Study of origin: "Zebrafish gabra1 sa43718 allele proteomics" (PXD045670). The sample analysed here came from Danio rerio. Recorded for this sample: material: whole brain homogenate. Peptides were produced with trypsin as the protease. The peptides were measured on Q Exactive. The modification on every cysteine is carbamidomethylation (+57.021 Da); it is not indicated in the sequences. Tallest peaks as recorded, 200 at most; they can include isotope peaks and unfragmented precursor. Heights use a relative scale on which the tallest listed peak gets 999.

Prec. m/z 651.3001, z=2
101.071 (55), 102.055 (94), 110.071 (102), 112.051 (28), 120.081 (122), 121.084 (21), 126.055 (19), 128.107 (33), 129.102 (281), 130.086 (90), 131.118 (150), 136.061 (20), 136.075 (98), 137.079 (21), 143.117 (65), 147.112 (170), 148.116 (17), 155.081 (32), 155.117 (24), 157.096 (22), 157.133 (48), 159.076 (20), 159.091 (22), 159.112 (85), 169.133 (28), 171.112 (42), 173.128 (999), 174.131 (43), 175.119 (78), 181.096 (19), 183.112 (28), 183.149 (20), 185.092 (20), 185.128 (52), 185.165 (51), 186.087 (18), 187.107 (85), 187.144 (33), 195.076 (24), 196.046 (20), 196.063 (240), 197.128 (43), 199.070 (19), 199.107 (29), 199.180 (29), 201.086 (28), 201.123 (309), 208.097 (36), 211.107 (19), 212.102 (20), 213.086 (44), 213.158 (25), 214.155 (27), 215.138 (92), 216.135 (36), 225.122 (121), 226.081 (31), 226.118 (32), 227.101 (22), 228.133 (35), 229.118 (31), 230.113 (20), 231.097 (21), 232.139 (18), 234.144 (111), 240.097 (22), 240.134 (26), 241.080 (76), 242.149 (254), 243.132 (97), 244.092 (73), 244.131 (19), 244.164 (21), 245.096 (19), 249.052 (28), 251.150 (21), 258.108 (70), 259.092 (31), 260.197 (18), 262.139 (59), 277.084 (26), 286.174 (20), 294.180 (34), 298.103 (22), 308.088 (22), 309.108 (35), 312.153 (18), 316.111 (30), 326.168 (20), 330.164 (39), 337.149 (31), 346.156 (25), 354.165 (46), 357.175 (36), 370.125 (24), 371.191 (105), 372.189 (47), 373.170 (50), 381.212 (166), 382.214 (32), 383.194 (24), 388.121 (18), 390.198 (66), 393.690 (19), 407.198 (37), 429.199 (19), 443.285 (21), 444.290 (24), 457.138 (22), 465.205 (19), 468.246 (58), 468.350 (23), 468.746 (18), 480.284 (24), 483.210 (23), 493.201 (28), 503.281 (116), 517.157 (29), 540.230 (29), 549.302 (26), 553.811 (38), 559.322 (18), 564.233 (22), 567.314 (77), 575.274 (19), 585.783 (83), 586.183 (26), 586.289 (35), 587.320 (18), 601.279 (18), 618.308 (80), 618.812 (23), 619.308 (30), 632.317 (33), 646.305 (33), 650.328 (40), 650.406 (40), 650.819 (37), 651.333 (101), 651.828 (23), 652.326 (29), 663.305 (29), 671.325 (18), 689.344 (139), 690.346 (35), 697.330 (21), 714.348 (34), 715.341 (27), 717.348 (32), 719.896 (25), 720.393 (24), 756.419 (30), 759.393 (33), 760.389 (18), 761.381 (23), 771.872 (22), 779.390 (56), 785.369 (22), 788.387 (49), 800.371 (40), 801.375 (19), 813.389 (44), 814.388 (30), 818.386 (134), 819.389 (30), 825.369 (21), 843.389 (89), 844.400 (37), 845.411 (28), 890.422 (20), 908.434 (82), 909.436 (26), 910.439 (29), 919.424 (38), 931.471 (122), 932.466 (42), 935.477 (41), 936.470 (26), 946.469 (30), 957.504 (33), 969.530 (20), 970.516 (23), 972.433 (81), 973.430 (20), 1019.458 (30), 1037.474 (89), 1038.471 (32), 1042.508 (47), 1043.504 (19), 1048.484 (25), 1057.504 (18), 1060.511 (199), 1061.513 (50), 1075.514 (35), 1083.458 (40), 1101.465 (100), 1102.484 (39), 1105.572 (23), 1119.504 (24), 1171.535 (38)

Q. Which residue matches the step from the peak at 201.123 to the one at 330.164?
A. For a gap of 129.041, the match is glutamate (E), with residue mass 129.043.

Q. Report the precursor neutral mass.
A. Neutral mass: 1300.586 Da; formula: (m/z − 1.00728) × 2.

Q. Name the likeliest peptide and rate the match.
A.
1. SLEEEM[+15.9949]SVFSK (0.99)

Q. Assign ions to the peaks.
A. [(147.11, "y1"), (234.14, "y2"), (381.21, "y3"), (480.28, "y4"), (567.31, "y5"), (714.35, "y6"), (843.39, "y7"), (972.43, "y8"), (1101.47, "y9"), (201.12, "b2"), (330.16, "b3"), (129.10, "y1-H2O"), (130.09, "y1-NH3"), (216.14, "y2-H2O"), (549.30, "y5-H2O"), (779.39, "y7-CH4SO"), (908.43, "y8-CH4SO"), (1037.47, "y9-CH4SO"), (1083.46, "y9-H2O"), (183.11, "b2-H2O"), (312.15, "b3-H2O"), (173.13, "a2"), (102.06, "imm. E"), (120.08, "imm. F"), (121.08, "imm. F isotope"), (148.12, "y1 isotope"), (174.13, "a2 isotope"), (382.21, "y3 isotope"), (844.40, "y7 isotope"), (845.41, "y7 2nd isotope"), (909.44, "y8-CH4SO isotope"), (910.44, "y8-CH4SO 2nd isotope"), (973.43, "y8 isotope"), (1038.47, "y9-CH4SO isotope")]
Another precursor seems to contribute: IQELEADLQDK, 2+, precursor 651.33. Ions: b2 242.15, y2 262.14, b3 371.19, y3 390.20, y4 503.28, y5 618.31, y6 689.34, y7 818.39, y8 931.47, y9 1060.51